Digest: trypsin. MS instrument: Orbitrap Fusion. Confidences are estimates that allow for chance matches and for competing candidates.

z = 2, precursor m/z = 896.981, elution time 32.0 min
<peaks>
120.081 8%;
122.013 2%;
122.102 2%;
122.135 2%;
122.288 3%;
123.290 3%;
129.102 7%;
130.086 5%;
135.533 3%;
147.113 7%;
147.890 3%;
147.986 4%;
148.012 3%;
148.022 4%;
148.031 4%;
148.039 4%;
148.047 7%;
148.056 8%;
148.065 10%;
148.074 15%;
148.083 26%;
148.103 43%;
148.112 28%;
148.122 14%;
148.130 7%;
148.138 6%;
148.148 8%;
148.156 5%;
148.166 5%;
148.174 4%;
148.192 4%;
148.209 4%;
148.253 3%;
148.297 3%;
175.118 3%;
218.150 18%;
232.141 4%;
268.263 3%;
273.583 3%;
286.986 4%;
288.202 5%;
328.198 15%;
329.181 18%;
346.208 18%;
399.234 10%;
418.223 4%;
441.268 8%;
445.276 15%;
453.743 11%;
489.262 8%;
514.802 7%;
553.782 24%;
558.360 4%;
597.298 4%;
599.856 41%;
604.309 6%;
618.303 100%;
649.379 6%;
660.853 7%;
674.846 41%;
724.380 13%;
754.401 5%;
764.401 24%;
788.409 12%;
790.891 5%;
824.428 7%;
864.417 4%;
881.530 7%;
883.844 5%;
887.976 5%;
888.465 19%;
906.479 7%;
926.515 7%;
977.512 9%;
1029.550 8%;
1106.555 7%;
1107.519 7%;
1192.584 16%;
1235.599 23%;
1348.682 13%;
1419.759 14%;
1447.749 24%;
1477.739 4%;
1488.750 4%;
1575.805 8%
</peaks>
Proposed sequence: RLEHIDAAAEELVQAK - very high
Chemical formula: C77H129N23O26
Explained intensity: 54%
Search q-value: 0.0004
Order not fixed by the main ion series: R1-E3, H4-I5
Fragment assignments: 129.102 = y1-H2O+, 130.086 = y1-NH3+, 147.113 = y1+, 218.150 = y2+, 328.198 = y3-H2O+, 329.181 = y3-NH3+, 346.208 = y3+, 399.234 = b3+, 445.276 = y4+, 453.743 = b8++, 489.262 = b9++, 553.782 = b10++, 558.360 = y5+, 618.303 = b11++, 649.379 = b5+, 674.846 = b12++, 724.380 = b13++, 764.401 = b6+, 788.409 = b14++, 887.976 = p-H2O++, 888.465 = p-NH3++, 906.479 = b8+, 977.512 = b9+, 1029.550 = y10+, 1106.555 = b10+, 1235.599 = b11+, 1348.682 = b12+, 1419.759 = a13+, 1447.749 = b13+, 1575.805 = b14+